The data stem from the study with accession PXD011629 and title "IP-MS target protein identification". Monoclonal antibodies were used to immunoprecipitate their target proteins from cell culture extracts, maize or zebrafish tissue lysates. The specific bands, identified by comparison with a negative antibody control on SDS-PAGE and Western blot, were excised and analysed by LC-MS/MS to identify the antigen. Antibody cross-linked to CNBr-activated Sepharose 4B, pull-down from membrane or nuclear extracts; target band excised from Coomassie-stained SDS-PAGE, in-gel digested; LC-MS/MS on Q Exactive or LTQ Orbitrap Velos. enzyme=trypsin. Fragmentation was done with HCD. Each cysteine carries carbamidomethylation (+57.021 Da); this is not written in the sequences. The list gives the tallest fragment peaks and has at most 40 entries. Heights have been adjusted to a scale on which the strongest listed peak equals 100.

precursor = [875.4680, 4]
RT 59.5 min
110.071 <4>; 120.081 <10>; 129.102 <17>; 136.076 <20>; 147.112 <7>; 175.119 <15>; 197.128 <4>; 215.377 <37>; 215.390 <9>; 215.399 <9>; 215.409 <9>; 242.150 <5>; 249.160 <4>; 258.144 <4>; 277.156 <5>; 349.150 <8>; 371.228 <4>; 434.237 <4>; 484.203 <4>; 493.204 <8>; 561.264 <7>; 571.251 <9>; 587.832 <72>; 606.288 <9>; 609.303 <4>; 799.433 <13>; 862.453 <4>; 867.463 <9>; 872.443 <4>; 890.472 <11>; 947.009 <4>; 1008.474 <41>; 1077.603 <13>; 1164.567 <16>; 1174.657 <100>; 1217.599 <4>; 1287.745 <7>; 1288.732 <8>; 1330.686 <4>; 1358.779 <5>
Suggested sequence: IKEINETSSSQLYLLGSYNALPPLHEALLER
Estimated confidence: fairly high
Could also be: n/a
Modified residues: none | Molecular formula: C157H252N40O50 | Monoisotopic mass: 3497.8406 Da | Error: +0.7 ppm | Bond coverage: 11 of 30 | Precursor neutral mass: 3497.843 Da
Peak labels:
110.071: imm. H
136.076: imm. Y
175.119: y1
242.150: QL internal
249.160: LY-CO internal
258.144: KE internal
277.156: LY internal
349.150: YNA internal
371.228: b3
434.237: y7^2+
587.832: y10^2+
609.303: b11^2+
867.463: y7
890.472: y16^2+
947.009: y17^2+
1077.603: y9
1174.657: y10
1217.599: b11
1287.745: y11
1330.686: b12
1358.779: y12